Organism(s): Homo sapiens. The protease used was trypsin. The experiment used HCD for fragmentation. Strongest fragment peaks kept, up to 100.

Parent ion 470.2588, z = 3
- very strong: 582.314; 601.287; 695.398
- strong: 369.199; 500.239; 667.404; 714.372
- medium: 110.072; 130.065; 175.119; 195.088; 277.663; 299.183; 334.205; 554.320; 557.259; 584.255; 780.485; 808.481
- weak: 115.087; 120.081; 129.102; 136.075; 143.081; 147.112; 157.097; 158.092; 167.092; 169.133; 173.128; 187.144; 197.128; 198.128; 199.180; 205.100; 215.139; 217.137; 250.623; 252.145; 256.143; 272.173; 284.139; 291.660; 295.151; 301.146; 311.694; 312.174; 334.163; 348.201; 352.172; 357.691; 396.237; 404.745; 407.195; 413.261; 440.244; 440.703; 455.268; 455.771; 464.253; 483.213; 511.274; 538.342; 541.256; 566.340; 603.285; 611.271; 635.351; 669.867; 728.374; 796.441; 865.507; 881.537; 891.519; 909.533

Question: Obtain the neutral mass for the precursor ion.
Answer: Take the m/z, subtract 1.00728, multiply what remains by 3, and you get 1407.755 Da.

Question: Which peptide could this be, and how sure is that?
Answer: AARPWIITMGHR
Chance of being right: 0.99

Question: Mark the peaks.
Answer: Imm-H (110.072); a2 (115.087); b2 (143.081); y1-NH3 (158.092); internal GH-CO (167.092); y1 (175.119); internal IT-CO (187.144); internal GH (195.088); internal IT-H2O (197.128); internal IT (215.139); y4++ (250.623); internal PW-CO (256.143); internal PW (284.139); b5++ (291.660); y2-NH3 (295.151); b3 (299.183); y5++ (301.146); y2 (312.174); b6++ (348.201); y3-NH3 (352.172); y6++ (357.691); y3 (369.199); b4 (396.237); b7++ (404.745); b8++ (455.268); parent-H2O+++ (464.253); y4-NH3 (483.213); y4 (500.239); internal ARPW (511.274); a5 (554.320); b5 (582.314); y5-NH3 (584.255); y5 (601.287); a6 (667.404); b6 (695.398); y6 (714.372); a7 (780.485); b7 (808.481); a8 (881.537); b8-H2O (891.519); b8 (909.533)

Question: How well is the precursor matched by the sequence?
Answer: A theoretical m/z of 470.2592 puts the error at -0.8 ppm.

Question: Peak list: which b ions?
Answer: b2, b3, b4, b5, b6, b7 and b8.